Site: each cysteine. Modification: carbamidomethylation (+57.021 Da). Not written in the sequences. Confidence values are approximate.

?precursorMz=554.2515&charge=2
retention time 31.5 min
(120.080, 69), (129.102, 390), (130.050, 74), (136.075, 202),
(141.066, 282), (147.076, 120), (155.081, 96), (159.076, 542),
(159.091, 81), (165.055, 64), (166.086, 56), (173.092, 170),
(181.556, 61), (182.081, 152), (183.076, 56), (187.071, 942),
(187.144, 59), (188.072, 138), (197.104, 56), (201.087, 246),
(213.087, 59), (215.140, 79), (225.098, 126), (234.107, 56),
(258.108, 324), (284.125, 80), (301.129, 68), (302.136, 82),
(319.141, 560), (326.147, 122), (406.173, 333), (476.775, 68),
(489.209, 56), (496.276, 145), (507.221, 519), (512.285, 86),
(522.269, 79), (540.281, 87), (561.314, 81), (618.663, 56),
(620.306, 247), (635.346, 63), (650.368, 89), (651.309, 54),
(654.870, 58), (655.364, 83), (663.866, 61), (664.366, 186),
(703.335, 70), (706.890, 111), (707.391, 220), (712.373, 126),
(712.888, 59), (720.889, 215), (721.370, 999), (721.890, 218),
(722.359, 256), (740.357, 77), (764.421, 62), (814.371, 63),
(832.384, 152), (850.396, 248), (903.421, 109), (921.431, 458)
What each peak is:
| m/z | ion |
|---|---|
| 182.081 | y1 +Y |
| 319.141 | y2 +H |
| 406.173 | y3 +S |
| 507.221 | y4 +T |
| 620.306 | y5 +I |
| 850.396 | y7 +ET |
| 921.431 | y8 +A |
| 187.071 | b2 +GE |
| 258.108 | b3 +A |
| 301.129 | y2-H2O |
| 489.209 | y4-H2O |
| 832.384 | y7-H2O |
| 903.421 | y8-H2O |
| 159.076 | a2 |
| 173.092 | internal-EA-CO |
| 183.076 | internal-EA-H2O |
| 187.144 | internal-TI-CO |
| 197.104 | internal-SH-CO |
| 201.087 | internal-EA |
| 215.140 | internal-TI |
| 225.098 | internal-SH |
| 284.125 | internal-AET-H2O |
| 302.136 | internal-AET |
| 326.147 | internal-TSH |
| 136.075 | Y immonium |
Possible identities:
  GEAETITSHY [secure]
PTMs: none; Matched intensity: 53%; Neutral mass: 1106.488 Da; Cleavage: one end was not made by the enzyme; Residues the ladder does not order: G1-E2, E4-T5

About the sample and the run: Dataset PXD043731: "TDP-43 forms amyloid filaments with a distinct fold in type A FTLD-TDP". The sample was sourced from Homo sapiens. The study determines cryo-EM structures of assembled TDP-43 filaments from prefrontal cortex of individuals with type A FTLD-TDP. Mass spectrometry of the sarkosyl-insoluble, pronase-treated filament fraction was used to identify post-translational modifications of assembled TDP-43. The two runs are STAGE-tip fractions of chymotryptic digests; there is no control group. Digestion: chymotrypsin. Instrument = Orbitrap Eclipse; fragmentation = HCD.